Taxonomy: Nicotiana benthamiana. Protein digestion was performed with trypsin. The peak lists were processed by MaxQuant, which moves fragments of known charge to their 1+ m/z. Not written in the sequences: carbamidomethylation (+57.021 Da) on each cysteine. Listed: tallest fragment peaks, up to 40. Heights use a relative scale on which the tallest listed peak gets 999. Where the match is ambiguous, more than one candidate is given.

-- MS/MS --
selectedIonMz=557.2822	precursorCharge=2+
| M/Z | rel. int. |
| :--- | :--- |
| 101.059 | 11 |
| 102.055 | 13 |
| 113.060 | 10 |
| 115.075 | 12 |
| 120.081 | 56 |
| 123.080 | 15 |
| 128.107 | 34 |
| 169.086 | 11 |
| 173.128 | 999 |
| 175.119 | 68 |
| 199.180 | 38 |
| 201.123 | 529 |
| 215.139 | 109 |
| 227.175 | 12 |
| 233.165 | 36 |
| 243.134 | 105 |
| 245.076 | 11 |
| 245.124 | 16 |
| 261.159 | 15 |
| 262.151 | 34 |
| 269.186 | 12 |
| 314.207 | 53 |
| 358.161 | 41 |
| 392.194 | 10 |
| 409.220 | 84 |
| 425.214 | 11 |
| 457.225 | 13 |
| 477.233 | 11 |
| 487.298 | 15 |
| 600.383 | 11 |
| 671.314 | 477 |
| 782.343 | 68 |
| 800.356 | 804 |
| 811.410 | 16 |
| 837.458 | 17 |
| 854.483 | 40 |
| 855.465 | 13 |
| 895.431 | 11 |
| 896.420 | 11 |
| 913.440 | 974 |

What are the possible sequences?
SLLEDFFSR
Posterior probability: 99%

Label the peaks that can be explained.
102.055 = imm(E), 120.081 = imm(F), 173.128 = a2+, 175.119 = y1+, 199.180 = int LL-CO, 201.123 = b2+, 215.139 = int LE-CO, 227.175 = int LL, 243.134 = int LE, 245.076 = int ED, 245.124 = y2-NH3+, 262.151 = y2+, 314.207 = b3+, 358.161 = int LED, 392.194 = y3-NH3+, 409.220 = y3+, 457.225 = y7++, 671.314 = y5+, 782.343 = y6-H2O+, 800.356 = y6+, 895.431 = y7-H2O+, 896.420 = y7-NH3+, 913.440 = y7+

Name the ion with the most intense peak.
m/z 173.128, ion a2+, the first 2 residues (SL), charge 1+, minus CO.